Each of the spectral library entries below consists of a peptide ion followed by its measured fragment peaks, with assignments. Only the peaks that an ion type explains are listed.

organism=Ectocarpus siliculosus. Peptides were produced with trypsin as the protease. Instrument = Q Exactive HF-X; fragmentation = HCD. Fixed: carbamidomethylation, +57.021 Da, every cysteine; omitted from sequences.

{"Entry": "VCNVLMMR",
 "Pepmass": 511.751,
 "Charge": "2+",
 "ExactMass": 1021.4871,
 "peakList": [[72.081, 78, "imm(V)"], [86.097, 100, "imm(L/I)"], [87.056, 12, "imm(N)"], [104.053, 4, "imm(M)"], [112.087, 5, "imm(R-NH3)"], [133.043, 12, "imm(C(cam))"], [158.093, 4, "y1-NH3"], [175.119, 33, "y1"], [232.112, 16, "a2"], [260.106, 31, "b2"], [289.133, 5, "y2-NH3"], [306.160, 8, "y2"], [327.204, 4, "int NVL"], [346.153, 6, "a3"], [374.149, 17, "b3"], [437.199, 19, "y3"], [453.706, 5, "y7-NH3^2"], [462.217, 4, "y7^2"], [550.285, 36, "y4"], [649.354, 15, "y5"], [763.395, 55, "y6"], [923.426, 16, "y7"]]}
Est. probability: 0.99

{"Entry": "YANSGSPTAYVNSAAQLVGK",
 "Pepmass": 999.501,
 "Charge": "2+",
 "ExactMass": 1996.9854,
 "peakList": [[147.113, 5, "y1"], [171.113, 3, "int PT-CO"], [174.088, 3, "int NS-CO"], [186.088, 3, "int AN"], [186.124, 4, "y2-H2O"], [199.109, 3, "int PT"], [202.083, 16, "int NS"], [204.135, 36, "y2"], [207.113, 13, "a2"], [235.108, 22, "b2"], [252.135, 5, "int PTA-H2O"], [259.106, 7, "int NSG"], [270.146, 5, "int PTA"], [273.121, 5, "int ANS"], [303.203, 22, "y3"], [346.136, 9, "int NSGS"], [349.152, 19, "b3"], [416.287, 17, "y4"], [418.171, 7, "b4-H2O"], [433.208, 6, "int PTAY"], [436.182, 9, "b4"], [475.194, 3, "b5-H2O"], [476.180, 4, "b5-NH3"], [493.204, 4, "b5"], [532.277, 4, "int PTAYV"], [544.346, 12, "y5"], [552.240, 7, "a6"], [562.225, 15, "b6-H2O"], [563.209, 20, "b6-NH3"], [580.237, 16, "b6"], [615.383, 16, "y6"], [686.424, 8, "y7"], [701.375, 4, "y14-NH3^2"], [709.886, 17, "y14^2"], [760.329, 5, "b8-H2O"], [761.309, 5, "b8-NH3"], [773.453, 14, "y8"], [778.337, 3, "b8"], [831.365, 5, "b9-H2O"], [832.357, 7, "b9-NH3"], [849.373, 6, "b9"], [887.496, 34, "y9"], [986.567, 30, "y10"], [990.982, 4, "prec-NH3^2"], [995.416, 3, "b10-NH3"], [1012.438, 4, "b10"], [1111.504, 4, "b11"], [1149.628, 33, "y11"], [1220.666, 19, "y12"], [1321.718, 11, "y13"], [1400.747, 4, "y14-H2O"], [1401.748, 7, "y14-NH3"], [1418.765, 100, "y14"], [1505.810, 11, "y15"], [1562.819, 15, "y16"], [1649.854, 7, "y17"]]}
Est. probability: 0.99

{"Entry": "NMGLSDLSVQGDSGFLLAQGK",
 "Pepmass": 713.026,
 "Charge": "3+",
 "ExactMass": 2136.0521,
 "peakList": [[147.113, 23, "y1"], [157.133, 16, "int LA-CO"], [171.113, 10, "int GL"], [173.128, 14, "int LS-CO"], [185.129, 15, "int LA"], [186.124, 14, "y2-H2O"], [187.108, 17, "y2-NH3"], [201.124, 22, "int LS"], [204.135, 56, "y2"], [218.097, 48, "a2"], [227.175, 10, "int LL"], [228.135, 26, "int VQ"], [229.119, 10, "int DL"], [246.091, 61, "b2"], [292.130, 10, "int SGF"], [301.115, 15, "int QGD"], [303.112, 44, "b3"], [314.182, 18, "y3-H2O"], [315.166, 28, "y3-NH3"], [316.152, 13, "int LSD"], [318.180, 10, "int GFL"], [332.193, 32, "y3"], [403.231, 100, "y4"], [416.194, 18, "b4"], [516.318, 65, "y5"], [601.236, 11, "b6-NH3"], [601.813, 28, "y12-H2O^2"], [618.257, 17, "b6"], [629.401, 53, "y6"], [694.864, 27, "y14-H2O^2"], [731.339, 10, "b7"], [776.455, 16, "y7"], [800.361, 32, "b8-H2O"], [801.352, 35, "b8-NH3"], [818.376, 19, "b8"], [833.495, 42, "y8"], [899.445, 16, "b9-H2O"], [900.426, 11, "b9-NH3"], [920.526, 38, "y9"], [1035.559, 25, "y10"], [1075.550, 12, "y11-NH3"], [1092.568, 74, "y11"], [1203.608, 31, "y12-NH3"], [1220.633, 30, "y12"], [1388.721, 10, "y14-H2O"]]}
Est. probability: 0.99